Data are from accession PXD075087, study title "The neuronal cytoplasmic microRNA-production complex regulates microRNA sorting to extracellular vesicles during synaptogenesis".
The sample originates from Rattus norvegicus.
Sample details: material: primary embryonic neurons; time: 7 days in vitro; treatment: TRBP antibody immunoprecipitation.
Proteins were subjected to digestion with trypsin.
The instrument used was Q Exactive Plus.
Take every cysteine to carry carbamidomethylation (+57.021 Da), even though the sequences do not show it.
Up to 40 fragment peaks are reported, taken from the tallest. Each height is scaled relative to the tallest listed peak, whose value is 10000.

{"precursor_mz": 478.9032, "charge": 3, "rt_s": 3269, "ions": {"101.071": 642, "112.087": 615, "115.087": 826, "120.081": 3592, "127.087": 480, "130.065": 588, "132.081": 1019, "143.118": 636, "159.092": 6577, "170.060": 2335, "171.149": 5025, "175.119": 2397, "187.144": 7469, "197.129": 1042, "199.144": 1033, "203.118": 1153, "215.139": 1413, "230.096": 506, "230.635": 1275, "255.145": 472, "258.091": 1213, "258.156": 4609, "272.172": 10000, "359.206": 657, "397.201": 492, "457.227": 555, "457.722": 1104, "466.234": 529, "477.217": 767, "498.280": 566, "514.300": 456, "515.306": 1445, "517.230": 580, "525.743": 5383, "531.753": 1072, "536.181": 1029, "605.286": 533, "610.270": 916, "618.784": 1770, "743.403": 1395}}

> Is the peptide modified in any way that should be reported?
No modifications to list.

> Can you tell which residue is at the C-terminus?
Arginine (R)

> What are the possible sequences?
VVWPCYDSRPR
P(correct): 99%

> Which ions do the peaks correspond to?
112.087: Imm-R-NH3
159.092: Imm-W
171.149: a2
175.119: y1
199.144: b2
230.096: internal PC-CO
255.145: y2-NH3
258.091: internal PC
258.156: y4(2+)
272.172: y2
397.201: y6(2+)
477.217: y7(2+)
498.280: y4-NH3
515.306: y4
517.230: y8-NH3(2+)
525.743: y8(2+)
536.181: internal PCYD
610.270: y9-NH3(2+)
618.784: y9(2+)

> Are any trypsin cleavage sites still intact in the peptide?
The peptide contains none.

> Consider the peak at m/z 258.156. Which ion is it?
That's y4(2+) at m/z 258.156, in other words the last 4 residues (SRPR), charge 2+.